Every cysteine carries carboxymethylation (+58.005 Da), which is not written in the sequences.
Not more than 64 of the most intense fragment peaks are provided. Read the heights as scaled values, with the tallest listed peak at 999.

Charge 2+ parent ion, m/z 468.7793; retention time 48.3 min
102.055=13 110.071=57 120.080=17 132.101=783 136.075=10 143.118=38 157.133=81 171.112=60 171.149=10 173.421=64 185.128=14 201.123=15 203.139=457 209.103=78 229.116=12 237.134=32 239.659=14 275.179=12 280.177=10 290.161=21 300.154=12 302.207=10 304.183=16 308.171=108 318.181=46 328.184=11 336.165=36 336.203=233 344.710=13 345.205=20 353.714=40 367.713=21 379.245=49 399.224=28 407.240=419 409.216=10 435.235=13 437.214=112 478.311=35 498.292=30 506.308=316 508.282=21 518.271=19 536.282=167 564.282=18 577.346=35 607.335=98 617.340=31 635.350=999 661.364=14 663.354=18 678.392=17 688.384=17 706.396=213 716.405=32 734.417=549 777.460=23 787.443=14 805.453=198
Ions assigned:
ion	m/z
y1 +L	132.101
y2 +A	203.139
y3 +V	302.207
b3 +VVH	336.203
b4 +A	407.240
b5 +V	506.308
b6 +E	635.350
b6^2	318.181
b7 +V	734.417
b7^2	367.713
b8 +A	805.453
y2-H2O	185.128
b6-H2O	617.340
b7-H2O	716.405
b8-H2O	787.443
a2	171.149
a4	379.245
a5	478.311
a8	777.460
internal AV-CO	143.118
internal AV	171.112
internal VE-CO	201.123
internal HA	209.103
internal VE	229.116
internal VH	237.134
internal AVE	300.154
internal VHA	308.171
internal VEV	328.184
internal AVEV	399.224
internal HAVE	437.214
Imm-E	102.055
Imm-H	110.071
Shortlist:
- VVHAVEVAL: very high, 99%
PTMs: none
Formula: C43H73N11O12
Mass error: +0.0 ppm
Share of listed intensity explained: 82%
Backbone bonds with an ion: 6 of 8
Species: Bos taurus
Cleavage: one end was not made by the enzyme

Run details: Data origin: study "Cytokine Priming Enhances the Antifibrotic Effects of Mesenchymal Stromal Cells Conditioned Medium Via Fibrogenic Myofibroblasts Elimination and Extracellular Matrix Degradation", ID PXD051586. Sample origin: Homo sapiens. Experimental condition: strain: adipose-derived mesenchymal stromal cells; material: conditioned medium; treatment: none (resting); extract: proteins retained on 3 kDa filter. Digestion protease: trypsin. The mass spectrometer used for acquisition was Orbitrap Fusion.